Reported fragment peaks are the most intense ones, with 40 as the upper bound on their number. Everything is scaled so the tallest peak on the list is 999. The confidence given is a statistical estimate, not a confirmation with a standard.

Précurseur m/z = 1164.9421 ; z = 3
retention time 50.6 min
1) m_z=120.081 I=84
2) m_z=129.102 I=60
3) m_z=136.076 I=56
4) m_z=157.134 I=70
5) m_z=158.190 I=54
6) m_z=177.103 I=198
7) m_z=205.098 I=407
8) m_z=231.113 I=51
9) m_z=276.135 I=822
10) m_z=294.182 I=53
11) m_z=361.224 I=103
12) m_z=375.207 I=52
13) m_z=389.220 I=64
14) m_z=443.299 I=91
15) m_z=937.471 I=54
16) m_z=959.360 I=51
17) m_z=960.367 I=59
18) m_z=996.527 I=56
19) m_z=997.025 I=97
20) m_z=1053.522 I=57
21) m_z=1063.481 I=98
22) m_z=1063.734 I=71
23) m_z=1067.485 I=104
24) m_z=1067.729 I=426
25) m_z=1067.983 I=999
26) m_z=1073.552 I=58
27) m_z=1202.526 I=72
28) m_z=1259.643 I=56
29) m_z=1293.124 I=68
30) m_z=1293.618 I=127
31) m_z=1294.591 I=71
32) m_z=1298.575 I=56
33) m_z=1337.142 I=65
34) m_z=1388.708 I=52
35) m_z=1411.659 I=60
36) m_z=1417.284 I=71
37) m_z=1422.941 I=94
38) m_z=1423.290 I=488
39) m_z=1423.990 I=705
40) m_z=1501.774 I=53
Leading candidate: KKLSFSSSEEIISNVENVLESVEGEVSEPAKK
Conf.: toss-up, 60%
Observed mass: 3491.804 Da
Ions assigned:
  443.299 y4
  1073.552 y10
  1259.643 y12
  1388.708 y13
  1501.774 y14
  129.102 b2^2
  996.527 b18^2
  294.182 b5-NH3^2
  120.081 F immonium
  997.025 b18^2 13C

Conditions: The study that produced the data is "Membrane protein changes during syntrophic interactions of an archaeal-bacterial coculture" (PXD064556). The study's record names Nitratidesulfovibrio vulgaris str. Hildenborough and Methanococcus maripaludis S2. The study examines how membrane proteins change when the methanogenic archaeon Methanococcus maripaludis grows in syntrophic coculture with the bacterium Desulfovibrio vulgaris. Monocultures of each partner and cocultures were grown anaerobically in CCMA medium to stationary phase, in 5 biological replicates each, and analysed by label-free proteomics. The peptides result from digestion with trypsin. Precursors were fragmented using HCD; instrument: Orbitrap Exploris 480.